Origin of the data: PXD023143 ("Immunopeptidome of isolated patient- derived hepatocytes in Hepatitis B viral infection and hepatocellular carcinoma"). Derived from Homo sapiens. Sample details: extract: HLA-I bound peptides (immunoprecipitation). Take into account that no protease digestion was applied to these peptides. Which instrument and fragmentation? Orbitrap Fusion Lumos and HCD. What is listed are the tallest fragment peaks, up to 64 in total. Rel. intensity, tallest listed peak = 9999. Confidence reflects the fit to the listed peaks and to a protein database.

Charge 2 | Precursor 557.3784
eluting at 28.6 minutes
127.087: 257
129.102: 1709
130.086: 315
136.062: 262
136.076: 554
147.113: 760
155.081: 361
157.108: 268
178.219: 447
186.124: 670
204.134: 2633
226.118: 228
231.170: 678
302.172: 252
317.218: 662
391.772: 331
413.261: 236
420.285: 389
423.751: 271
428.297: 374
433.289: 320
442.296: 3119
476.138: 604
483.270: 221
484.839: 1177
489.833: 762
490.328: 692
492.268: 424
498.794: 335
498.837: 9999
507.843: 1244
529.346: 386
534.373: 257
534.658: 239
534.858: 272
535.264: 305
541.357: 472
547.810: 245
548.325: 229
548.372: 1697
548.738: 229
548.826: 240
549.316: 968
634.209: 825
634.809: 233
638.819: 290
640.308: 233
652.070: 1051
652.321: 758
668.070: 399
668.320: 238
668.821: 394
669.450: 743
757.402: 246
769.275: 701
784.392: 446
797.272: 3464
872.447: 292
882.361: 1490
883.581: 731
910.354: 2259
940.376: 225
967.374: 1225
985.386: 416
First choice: RQKKKTLLV, high
Modifications: none; Formula: C50H96N16O12; Monoisotopic mass: 1112.7394 Da; Precursor error: +2.6 ppm; Matched intensity: 37%; Backbone bonds with an ion: 5 of 8; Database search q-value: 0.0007; From protein: SID1 transmembrane family member 2 (SIDT2, Q8NBJ9); Protein positions: 321-329; Protein's organism: Homo sapiens; Order not shown by the fragments: R1-K3, T6-L7
Labelled peaks: y2 (231.170) | b3 (413.261) | b7-18^2 (433.289) | b7^2 (442.296) | b8-18^2 (489.833) | b8-17^2 (490.328) | b8^2 (498.837) | b4 (541.357) | prec-18^2 (548.372) | b5 (669.450) | b7 (883.581)